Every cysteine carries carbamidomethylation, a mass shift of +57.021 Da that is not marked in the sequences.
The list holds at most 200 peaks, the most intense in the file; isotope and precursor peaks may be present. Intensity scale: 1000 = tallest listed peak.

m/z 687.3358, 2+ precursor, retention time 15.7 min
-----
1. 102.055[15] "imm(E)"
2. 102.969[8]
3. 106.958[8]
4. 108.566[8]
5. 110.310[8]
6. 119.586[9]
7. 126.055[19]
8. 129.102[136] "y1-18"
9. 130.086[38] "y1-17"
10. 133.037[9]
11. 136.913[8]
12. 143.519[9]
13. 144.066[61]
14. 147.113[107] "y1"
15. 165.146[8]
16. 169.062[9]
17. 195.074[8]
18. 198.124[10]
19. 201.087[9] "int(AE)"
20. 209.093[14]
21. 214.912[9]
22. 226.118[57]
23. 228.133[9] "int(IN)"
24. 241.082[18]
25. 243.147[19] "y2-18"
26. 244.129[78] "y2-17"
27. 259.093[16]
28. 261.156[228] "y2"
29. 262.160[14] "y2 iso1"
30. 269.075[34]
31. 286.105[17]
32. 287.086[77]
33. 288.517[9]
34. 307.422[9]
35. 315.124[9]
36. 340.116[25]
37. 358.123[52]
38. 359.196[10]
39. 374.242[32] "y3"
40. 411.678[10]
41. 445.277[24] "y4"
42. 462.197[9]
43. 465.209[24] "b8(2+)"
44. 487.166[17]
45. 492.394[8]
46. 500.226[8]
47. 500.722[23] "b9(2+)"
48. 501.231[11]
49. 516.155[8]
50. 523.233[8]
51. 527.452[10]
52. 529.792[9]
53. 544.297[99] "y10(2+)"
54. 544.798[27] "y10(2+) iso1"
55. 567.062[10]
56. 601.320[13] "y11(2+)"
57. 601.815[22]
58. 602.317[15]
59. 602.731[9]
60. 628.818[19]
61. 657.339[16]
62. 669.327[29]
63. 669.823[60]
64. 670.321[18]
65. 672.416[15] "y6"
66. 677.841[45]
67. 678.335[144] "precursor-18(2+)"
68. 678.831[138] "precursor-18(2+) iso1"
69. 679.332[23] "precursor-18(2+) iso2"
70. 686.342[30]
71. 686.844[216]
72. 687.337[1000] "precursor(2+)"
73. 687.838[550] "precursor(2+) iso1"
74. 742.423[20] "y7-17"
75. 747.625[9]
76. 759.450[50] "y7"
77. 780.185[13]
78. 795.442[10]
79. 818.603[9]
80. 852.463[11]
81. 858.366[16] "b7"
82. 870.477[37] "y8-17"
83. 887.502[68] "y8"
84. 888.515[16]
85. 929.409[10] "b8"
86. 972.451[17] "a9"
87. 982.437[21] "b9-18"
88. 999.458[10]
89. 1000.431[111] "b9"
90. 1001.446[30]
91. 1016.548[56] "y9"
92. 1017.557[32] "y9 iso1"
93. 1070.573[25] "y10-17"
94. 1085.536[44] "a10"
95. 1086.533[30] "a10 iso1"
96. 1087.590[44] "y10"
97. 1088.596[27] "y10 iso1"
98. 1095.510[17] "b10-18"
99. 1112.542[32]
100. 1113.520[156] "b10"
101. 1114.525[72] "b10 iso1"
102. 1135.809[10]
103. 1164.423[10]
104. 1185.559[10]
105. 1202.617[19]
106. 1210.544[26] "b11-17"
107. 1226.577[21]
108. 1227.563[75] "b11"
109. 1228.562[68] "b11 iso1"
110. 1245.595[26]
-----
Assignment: (+43.01)-ENAEQSRAAINK
Confidence: 0.90
PTMs: carbamylation on the N-terminus | Elemental formula: C54H92N20O22 | Matched intensity: 74% | Cleavages seen: 11 of 11 | Protein's organism: Homo sapiens | Neutral mass: 1372.657 Da

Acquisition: Organism: Homo sapiens. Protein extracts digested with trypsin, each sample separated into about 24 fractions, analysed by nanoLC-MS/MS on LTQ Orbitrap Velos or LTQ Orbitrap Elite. Proteolysis was carried out with trypsin. Fragment ions were generated by HCD.